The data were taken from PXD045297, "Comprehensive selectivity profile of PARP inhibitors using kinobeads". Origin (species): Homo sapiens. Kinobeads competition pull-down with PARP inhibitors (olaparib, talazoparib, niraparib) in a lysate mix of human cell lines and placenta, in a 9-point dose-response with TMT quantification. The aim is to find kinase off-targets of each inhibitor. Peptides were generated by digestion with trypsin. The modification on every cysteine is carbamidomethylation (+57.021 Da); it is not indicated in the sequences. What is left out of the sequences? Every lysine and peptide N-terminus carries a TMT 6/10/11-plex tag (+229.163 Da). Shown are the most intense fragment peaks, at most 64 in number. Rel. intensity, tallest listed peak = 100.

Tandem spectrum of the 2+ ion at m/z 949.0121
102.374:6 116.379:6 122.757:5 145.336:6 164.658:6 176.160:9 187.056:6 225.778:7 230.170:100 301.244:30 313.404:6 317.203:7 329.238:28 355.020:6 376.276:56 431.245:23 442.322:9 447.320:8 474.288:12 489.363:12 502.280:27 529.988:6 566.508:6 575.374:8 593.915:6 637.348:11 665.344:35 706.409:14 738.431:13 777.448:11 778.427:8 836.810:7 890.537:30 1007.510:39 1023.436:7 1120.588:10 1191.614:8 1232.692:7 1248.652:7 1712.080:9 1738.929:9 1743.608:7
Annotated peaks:
376.276: y1
489.363: y2
706.409: y4
777.448: y5
890.537: y6
1232.692: y9
317.203: b1
431.245: b2
502.280: b3
665.344: b4
778.427: b5
1007.510: b7
1120.588: b8
1191.614: b9
1248.652: b10
474.288: a3
637.348: a4
230.170: cleaved tag
Peptide call: SNAYLNDLAGCIK (high, 99%)
Modified residues: only the fixed ones | Theoretical neutral mass: 1896.0181 Da | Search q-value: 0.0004 | From protein: Aldehyde dehydrogenase 1A1 (ALDH1A1, P00352) | Organism: Homo sapiens | Neutral mass: 1896.010 Da | Cleavage: one end was not made by the enzyme